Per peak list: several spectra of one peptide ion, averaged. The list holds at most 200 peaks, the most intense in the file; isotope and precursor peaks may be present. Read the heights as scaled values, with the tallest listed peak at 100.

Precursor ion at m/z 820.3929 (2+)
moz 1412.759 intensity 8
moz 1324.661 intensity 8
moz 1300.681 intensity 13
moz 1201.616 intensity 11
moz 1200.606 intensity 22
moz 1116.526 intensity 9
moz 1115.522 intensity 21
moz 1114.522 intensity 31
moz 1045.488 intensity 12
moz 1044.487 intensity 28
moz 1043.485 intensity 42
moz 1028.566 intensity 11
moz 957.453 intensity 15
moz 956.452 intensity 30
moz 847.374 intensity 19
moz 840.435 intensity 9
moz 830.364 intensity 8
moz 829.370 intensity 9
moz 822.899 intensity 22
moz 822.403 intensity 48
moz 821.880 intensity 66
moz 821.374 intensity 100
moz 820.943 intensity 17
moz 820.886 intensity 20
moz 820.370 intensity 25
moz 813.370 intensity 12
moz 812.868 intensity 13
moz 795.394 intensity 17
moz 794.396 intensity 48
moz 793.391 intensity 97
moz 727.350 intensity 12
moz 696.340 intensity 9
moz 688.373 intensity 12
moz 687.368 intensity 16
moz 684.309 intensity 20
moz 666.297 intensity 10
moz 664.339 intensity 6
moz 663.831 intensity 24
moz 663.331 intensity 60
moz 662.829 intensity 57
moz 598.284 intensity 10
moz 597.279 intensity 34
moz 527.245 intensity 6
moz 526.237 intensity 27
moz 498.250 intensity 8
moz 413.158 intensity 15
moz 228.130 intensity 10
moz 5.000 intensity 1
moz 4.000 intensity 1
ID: ADEPLASYPGLGMYR, probability 99%
Calculated mass: 1638.7712 Da
Share of listed intensity explained: 63%
Cleavages seen: 9 of 14
Peak annotations: 793.391 -> y7 | 663.331 -> y12++ isotope | 662.829 -> y12++ | 794.396 -> y7 isotope | 1043.485 -> y9 | 597.279 -> b6 | 1114.522 -> b11 | 956.452 -> y8 | 1044.487 -> y9 isotope | 526.237 -> b5 | 820.370 -> parent++ | 663.831 -> y12++ 2nd isotope | 1115.522 -> b11 isotope | 684.309 -> b7 | 847.374 -> b8 | 795.394 -> y7 2nd isotope | 413.158 -> b4 | 957.453 -> y8 isotope | 727.350 -> y13++ | 1045.488 -> y9 2nd isotope | 228.130 -> internal GLG | 598.284 -> b6 isotope | 666.297 -> b7-H2O | 1116.526 -> b11 2nd isotope | 696.340 -> y6 | 1324.661 -> y12 | 498.250 -> a5 | 527.245 -> b5 isotope | 664.339 -> y12++ 3rd isotope

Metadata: The sample derives from Zea mays. Fragmentation = CID.